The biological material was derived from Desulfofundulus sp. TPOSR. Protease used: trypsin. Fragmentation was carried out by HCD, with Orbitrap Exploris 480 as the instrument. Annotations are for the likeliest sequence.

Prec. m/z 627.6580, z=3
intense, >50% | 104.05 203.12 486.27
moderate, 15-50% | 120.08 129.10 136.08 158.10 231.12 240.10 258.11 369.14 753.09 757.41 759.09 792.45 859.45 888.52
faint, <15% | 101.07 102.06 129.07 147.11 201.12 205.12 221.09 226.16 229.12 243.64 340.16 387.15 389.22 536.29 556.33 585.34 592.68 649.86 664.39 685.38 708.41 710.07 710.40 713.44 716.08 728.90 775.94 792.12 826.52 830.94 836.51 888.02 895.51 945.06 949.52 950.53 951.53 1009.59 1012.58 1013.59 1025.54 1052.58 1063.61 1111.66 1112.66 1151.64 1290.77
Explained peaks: 102.06 (immonium E), 120.08 (immonium F), 136.08 (immonium Y), 221.09 (b2), 649.86 (y10 2+), 685.38 (y11 2+), 708.41 (y5), 728.90 (y12 2+), 757.41 (y13 2+), 830.94 (y14 2+), 836.51 (y6), 859.45 (y15 2+), 951.53 (y7), 1052.58 (y8), 1151.64 (y9)
Suggested sequence: YGFGSAFVTDKYLKER
Chance of being right: 99%
Modifications: none
Molecular formula: C88H129N21O25
Monoisotopic mass: 1879.9468 Da
Matched intensity: 22%
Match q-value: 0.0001
Order not fixed by the main ion series: Y12-R16
Likely co-fragmented peptide: MVEQELPKYFKVGEIKVPGGQK, charge 4, m/z 626.85; its peaks: 147.11 (y1), 231.12 (b2), 389.22 (y4), 486.27 (y5), 585.34 (y6), 713.44 (y7), 826.52 (y8), 1012.58 (y10), 1111.66 (y11)